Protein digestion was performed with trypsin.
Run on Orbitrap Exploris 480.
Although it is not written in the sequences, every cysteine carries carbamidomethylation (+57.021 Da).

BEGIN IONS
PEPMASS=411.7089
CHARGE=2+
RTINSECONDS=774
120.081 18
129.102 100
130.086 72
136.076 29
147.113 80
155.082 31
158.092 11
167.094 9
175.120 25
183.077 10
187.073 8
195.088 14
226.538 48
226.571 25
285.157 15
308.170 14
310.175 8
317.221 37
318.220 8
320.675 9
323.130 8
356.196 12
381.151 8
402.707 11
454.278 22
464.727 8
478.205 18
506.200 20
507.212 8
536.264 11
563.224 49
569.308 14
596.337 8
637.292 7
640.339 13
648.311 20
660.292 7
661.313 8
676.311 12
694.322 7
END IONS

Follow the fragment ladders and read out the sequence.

The precursor ion (m/z 411.7089, charge 2+) has a neutral mass of 821.403 Da.

y ladder (C-terminus first), start = water + proton (19.018):
y1 147.113: +128.095 = K
y3 317.221: +170.108 = tentatively A + V, or G + L/I, order unknown
y4 454.278: +137.057 = H
y5 569.308: +115.030 = D
y6 640.339: +71.031 = A
MH+ minus the last y ion: 182.07 = an unassigned stretch

b-ion series, N-terminus onward, starting at 1.007 (a proton):
b? 183.077: +182.070 = an unassigned stretch
b? 506.200: +323.123 = tentatively H + W, order unknown
b? 563.224: +57.024 = G
b? 676.311: +113.087 = L/I
Last b ion to whole peptide (MH+, less water): 128.09 = K

The steps fix <182.070>ADHGLK, where a mass stands for residues that they leave open. Read L as L or I.

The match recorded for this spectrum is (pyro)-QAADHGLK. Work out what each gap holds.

182.070 Da is (pyro)-QA, whose residues add up to 182.069.
Whole peptide: calculated 821.403 Da, measured 821.403.

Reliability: high
Fragment matches:
* 147.113 = y1
* 317.221 = y3
* 454.278 = y4
* 569.308 = y5
* 285.157 = y5^2+
* 640.339 = y6
* 320.675 = y6^2+
* 356.196 = y7^2+
* 183.077 = b2
* 506.200 = b5
* 563.224 = b6
* 676.311 = b7
* 129.102 = y1-18
* 130.086 = y1-17
* 155.082 = a2
* 478.205 = a5
* 648.311 = a7
* 402.707 = p-18^2+
* 167.094 = int(HG-28)
* 187.073 = int(AD)
* 195.088 = int(HG)
* 308.170 = int(HGL)
* 381.151 = int(ADHG)